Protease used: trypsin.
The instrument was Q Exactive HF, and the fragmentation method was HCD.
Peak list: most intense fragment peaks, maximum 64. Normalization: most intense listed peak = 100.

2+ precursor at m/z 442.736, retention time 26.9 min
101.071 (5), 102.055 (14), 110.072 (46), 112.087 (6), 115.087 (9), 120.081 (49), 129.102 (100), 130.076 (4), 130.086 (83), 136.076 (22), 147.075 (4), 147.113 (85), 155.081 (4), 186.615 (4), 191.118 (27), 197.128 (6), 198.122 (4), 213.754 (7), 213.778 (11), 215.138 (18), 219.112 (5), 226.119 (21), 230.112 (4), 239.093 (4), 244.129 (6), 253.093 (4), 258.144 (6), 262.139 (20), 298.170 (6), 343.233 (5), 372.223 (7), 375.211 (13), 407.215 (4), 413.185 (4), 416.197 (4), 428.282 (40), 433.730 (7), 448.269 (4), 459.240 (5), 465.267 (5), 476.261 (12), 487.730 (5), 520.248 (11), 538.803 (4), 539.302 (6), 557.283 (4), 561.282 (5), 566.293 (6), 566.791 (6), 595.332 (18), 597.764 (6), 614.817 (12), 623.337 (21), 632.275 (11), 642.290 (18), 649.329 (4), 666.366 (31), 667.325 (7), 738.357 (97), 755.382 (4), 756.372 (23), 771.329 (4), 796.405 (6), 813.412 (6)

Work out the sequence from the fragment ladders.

Neutral precursor mass: 883.457 Da, from m/z 442.736 at charge 2+.

y series, read from the C-terminus, starting from water plus a proton (19.018):
y1 147.113: +128.095 = K
y2 262.139: +115.026 = D
y 666.366: +404.227 = an unassigned stretch
MH+ minus the last y ion: 218.10 = tentatively A + F, order unknown

Reading the b ions from the N-terminus, with a proton (1.007) as the start:
b2 219.112: +218.105 = tentatively A + F, order unknown
b3 375.211: +156.099 = R
b4 476.261: +101.050 = T
b5 623.337: +147.076 = F
b6 738.357: +115.020 = D
Subtract the last b ion from the whole peptide (MH+, less water): 128.10 = K

Partial sequence: {218.105}RTFDK.

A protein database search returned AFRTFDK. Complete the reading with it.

- AF: calculated 218.106, observed 218.105
Peptide mass: 883.455 Da (calculated).

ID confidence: firm, 98%
Explained peaks: 112.087 -> immonium R-NH3 | 120.081 -> immonium F | 129.102 -> y1-H2O | 130.086 -> y1-NH3 | 147.113 -> y1 | 191.118 -> a2 | 219.112 -> b2 | 244.129 -> y2-H2O | 262.139 -> y2 | 375.211 -> b3 | 407.215 -> y6(2+) | 433.730 -> prec-H2O(2+) | 448.269 -> a4 | 459.240 -> b4-NH3 | 476.261 -> b4 | 520.248 -> internal-RTFD | 595.332 -> a5 | 623.337 -> b5 | 649.329 -> y5-NH3 | 666.366 -> y5 | 738.357 -> b6 | 796.405 -> y6-NH3 | 813.412 -> y6